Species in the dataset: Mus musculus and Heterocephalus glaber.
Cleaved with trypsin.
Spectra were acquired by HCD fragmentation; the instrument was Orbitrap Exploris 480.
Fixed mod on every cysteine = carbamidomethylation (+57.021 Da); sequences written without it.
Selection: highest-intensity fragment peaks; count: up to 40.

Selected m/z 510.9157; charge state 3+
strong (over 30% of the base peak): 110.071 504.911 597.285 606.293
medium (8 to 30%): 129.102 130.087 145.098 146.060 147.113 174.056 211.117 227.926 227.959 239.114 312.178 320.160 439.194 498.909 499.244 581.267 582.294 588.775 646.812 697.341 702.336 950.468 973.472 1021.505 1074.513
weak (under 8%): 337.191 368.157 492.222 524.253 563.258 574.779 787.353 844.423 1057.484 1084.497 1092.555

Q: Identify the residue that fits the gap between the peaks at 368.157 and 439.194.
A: Here the gap is 71.037, a match for alanine (A) with its residue mass of 71.037.

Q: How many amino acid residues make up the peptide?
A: Number of residues: 13.

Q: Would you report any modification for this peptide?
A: Yes, modified as follows: oxidation to kynurenine on W12.

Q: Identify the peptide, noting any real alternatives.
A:
1) HTEAAAAQREEW[+3.9949]K, 90%

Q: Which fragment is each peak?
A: 110.07 immonium H, 504.91 precursor-H2O+++, 239.11 b2, 129.10 y1-H2O, 697.34 y12++, 147.11 y1, 588.78 b11-H2O++, 582.29 y10++, 646.81 y11++, 581.27 b6, 130.09 y1-NH3, 439.19 b4, 320.16 y2-NH3, 211.12 a2, 950.47 y7, 1021.51 y8, 368.16 b3, 1092.56 y9, 563.26 b6-H2O, 337.19 y2, 492.22 b5-H2O, 524.25 b10-H2O++

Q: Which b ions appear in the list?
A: b2, b3, b4 and b6.

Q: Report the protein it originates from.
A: Heterogeneous nuclear ribonucleoprotein D0 (Hnrnpd, Q60668, Mus musculus), residues 86 to 98.